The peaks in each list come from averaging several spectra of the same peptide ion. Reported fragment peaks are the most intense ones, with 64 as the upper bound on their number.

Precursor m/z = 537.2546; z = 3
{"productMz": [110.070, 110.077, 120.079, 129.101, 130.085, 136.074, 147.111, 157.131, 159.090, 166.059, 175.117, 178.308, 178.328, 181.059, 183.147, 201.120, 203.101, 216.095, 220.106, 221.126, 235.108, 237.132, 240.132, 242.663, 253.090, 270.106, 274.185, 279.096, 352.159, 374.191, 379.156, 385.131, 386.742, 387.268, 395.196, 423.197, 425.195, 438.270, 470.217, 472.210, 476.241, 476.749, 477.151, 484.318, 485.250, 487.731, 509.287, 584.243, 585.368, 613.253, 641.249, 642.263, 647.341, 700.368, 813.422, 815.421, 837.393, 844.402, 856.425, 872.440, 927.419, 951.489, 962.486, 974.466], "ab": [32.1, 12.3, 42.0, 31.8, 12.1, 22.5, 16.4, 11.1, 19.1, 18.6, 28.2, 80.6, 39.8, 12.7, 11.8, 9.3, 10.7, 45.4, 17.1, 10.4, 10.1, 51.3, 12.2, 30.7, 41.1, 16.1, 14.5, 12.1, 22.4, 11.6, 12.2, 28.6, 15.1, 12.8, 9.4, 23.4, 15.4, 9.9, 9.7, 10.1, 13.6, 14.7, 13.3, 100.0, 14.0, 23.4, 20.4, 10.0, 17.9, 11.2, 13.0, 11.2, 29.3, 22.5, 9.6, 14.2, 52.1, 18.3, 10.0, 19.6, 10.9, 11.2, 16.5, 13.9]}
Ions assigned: 175.12 = y1 +R, 274.19 = y2 +V, 387.27 = y3 +I, 484.32 = y4 +P, 242.66 = y4 2+, 585.37 = y5 +T, 815.42 = y7 +DD, 872.44 = y8 +G, 485.25 = y9 2+ +P, 216.10 = b2 +SQ, 379.16 = b3 +Y, 641.25 = b5 +DF, 951.49 = y9-H2O, 476.24 = y9-H2O 2+, 477.15 = b4-NH3, 613.25 = a5, 270.11 = int(PGD), 385.13 = int(PGDD), 120.08 = Imm-F, 136.07 = Imm-Y, 476.75 = y9-H2O 2+ M+1
Peptide candidates: {"SQYDFPGDDTPIVR": "confident"}
Molecular formula: C71H104N18O25; Theoretical neutral mass: 1608.7420 Da; Backbone bonds with an ion: 10 of 13; Residues the ladder does not order: S1-Q2, D4-F5

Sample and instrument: Sample from Escherichia coli. Fragmentation by HCD.